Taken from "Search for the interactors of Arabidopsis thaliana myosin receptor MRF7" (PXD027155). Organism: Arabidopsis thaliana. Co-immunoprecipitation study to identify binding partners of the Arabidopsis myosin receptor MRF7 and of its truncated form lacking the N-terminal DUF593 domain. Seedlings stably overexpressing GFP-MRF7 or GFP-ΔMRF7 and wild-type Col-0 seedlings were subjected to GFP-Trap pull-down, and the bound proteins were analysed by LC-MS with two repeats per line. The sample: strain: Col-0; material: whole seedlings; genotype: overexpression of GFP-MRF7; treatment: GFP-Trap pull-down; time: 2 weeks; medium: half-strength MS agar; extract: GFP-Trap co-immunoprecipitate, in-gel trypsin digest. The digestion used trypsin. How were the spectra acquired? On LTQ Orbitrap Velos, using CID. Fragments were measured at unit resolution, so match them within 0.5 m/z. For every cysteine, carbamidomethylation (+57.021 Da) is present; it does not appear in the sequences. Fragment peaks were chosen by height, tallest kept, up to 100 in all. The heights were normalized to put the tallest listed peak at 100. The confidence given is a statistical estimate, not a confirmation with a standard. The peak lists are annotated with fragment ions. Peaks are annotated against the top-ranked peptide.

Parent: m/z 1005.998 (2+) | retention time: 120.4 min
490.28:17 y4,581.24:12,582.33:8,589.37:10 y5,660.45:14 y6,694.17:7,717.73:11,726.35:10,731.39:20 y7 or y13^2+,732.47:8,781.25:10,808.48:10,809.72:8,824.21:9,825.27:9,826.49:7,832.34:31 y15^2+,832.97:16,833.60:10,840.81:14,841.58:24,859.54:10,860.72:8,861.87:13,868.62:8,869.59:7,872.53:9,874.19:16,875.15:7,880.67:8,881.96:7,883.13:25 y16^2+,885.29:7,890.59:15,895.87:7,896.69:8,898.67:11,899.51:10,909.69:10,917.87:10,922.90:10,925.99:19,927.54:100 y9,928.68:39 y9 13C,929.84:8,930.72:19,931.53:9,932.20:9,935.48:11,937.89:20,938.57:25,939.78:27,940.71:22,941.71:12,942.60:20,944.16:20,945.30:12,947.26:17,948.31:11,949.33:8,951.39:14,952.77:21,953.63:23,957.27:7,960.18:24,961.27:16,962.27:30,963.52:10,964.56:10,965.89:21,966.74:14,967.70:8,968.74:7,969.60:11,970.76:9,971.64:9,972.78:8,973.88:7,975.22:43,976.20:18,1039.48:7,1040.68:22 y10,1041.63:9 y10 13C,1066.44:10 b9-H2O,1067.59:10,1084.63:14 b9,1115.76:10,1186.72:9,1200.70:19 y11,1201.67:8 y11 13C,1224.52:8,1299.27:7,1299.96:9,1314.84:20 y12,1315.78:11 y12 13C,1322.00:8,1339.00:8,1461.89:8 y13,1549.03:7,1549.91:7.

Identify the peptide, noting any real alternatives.
#1 VFTDSFNCLPVAAVIDDK [99%]